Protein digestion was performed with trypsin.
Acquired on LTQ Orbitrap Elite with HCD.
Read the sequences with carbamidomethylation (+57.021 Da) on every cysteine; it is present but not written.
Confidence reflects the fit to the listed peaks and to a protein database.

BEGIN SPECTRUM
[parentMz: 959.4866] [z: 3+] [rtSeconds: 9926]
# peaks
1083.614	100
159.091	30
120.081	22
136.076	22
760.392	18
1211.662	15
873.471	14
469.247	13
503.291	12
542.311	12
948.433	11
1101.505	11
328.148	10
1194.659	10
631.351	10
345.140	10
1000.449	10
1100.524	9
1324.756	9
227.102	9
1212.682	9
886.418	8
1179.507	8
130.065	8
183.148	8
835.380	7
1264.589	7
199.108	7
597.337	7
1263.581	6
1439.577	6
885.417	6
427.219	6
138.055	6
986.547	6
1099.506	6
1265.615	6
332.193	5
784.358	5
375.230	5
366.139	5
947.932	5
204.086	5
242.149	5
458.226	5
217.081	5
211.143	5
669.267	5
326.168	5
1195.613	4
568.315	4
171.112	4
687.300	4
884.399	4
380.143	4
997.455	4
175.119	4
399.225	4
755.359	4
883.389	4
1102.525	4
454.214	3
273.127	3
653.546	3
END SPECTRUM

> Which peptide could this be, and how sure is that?
SEQLNDLTYDMEILQPLLEQGASLR
ID confidence: very strong, 99%
Lower-ranked matches: none

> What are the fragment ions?
y_1 175.12, y_3 375.23, y_5 503.29, y_6 631.35, y_7 760.39, y_8 873.47, y_9 986.55, y_10 1083.61, y_10(2+) 542.31, y_11 1211.66, y_12 1324.76, b_2 217.08, b_3 345.14, b_4 458.23, b_6 687.30, b_10 1179.51, b_12 1439.58, y_11-NH3 1194.66, y_11-H2O(2+) 597.34, b_8-NH3 884.40, internal-PL-CO 183.15, internal-PL 211.14, internal-QL 242.15, internal-TYD 380.14, imm. Y 136.08

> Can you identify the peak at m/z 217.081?
The peak at m/z 217.081 is assigned to b_2, which represents the first 2 residues (SE), charge 1+.

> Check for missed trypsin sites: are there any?
There are none.

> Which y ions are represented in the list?
y1, y3, y5, y6, y7, y8, y9, y10, y11 and y12.

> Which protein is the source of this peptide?
Multimerin-1 (MMRN1, Q13201), residues 636 to 660.